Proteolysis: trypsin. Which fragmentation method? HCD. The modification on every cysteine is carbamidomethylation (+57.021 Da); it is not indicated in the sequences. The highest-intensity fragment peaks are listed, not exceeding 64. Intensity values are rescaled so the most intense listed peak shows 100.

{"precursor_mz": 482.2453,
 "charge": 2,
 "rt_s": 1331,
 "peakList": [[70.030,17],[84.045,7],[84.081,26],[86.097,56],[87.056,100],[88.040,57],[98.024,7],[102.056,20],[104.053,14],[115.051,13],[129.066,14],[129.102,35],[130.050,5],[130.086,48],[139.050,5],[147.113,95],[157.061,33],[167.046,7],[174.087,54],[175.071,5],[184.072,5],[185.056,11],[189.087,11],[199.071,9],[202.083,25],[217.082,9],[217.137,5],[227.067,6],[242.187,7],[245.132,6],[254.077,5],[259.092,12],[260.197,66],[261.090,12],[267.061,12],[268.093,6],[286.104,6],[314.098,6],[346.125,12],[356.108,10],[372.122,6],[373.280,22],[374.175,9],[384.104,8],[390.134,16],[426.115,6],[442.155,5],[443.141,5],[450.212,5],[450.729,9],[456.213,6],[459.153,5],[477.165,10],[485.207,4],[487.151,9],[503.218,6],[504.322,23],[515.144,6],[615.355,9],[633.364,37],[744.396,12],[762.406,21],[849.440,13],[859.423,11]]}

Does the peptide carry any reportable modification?
The answer is no.

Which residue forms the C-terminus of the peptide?
Lysine, symbol K.

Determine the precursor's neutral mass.
962.476 Da [(m/z − 1.00728) × 2].

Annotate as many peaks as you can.
imm. E-H2O 84.045
imm. K-NH3 84.081
imm. L/I 86.097
a1 87.056
imm. E 102.056
imm. M 104.053
y1-H2O 129.102
y1-NH3 130.086
y1 147.113
a2 174.087
b2-H2O 184.072
b2-NH3 185.056
internal SE-CO 189.087
internal SE-H2O 199.071
b2 202.083
internal SE 217.082
internal MI-CO 217.137
y2-H2O 242.187
internal MI 245.132
internal EE 259.092
y2 260.197
internal EM 261.090
b3-NH3 314.098
internal SEE 346.125
internal EEM-H2O 372.122
y3 373.280
internal EMI 374.175
internal EEM 390.134
b4-H2O 442.155
b4-NH3 443.141
internal SEEM 477.165
internal EEMI 503.218
y4 504.322
y5-H2O 615.355
y5 633.364
y6-H2O 744.396
y6 762.406
y7 849.440

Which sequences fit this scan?
NSEEMIIK - 0.99